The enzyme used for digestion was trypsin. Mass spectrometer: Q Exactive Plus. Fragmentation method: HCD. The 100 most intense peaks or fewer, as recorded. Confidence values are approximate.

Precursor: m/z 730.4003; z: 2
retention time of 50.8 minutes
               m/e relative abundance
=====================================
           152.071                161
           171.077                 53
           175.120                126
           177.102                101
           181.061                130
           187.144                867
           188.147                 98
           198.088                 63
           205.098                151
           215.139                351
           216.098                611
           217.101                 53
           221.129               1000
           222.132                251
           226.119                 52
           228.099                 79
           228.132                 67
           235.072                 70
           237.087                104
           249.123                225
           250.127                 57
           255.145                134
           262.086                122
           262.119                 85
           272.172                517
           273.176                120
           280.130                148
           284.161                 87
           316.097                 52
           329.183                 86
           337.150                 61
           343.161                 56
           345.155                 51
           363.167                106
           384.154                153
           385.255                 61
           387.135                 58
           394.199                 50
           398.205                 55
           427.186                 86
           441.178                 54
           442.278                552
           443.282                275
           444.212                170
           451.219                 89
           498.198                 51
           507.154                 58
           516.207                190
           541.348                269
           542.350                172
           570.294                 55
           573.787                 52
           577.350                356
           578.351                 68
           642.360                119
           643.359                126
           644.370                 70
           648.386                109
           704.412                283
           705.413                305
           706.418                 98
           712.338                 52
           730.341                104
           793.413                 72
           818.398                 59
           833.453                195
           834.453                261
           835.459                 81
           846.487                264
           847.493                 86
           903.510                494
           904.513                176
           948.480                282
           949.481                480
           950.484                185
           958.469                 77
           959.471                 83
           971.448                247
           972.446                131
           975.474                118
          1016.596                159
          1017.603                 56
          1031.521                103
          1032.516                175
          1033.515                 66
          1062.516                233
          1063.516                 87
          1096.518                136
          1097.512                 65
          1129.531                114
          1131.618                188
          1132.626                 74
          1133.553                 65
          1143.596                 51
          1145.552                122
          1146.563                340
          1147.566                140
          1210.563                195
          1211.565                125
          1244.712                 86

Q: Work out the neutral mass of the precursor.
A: Multiplying (m/z − 1.00728) by 2 gives a neutral mass of 1458.786 Da.

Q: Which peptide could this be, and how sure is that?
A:
1) TNLDLGPTAPSLEK[Label:2H(4)] - very high

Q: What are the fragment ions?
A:
b2-H2O	198.088
b2	216.098
b2 13C	217.101
b3	329.183
b4-NH3	427.186
b4	444.212
y5	577.350
y5 13C	578.351
y6	648.386
y8	846.487
y8 13C	847.493
y9	903.510
y9 13C	904.513
y10	1016.596
y10 13C	1017.603
y11	1131.618
y11 13C	1132.626
y12	1244.712

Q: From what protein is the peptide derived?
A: Histone-lysine N-methyltransferase 2A (KMT2A, Q03164), residues 972 to 985.

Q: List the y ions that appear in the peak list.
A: y5, y6, y8, y9, y10, y11 and y12.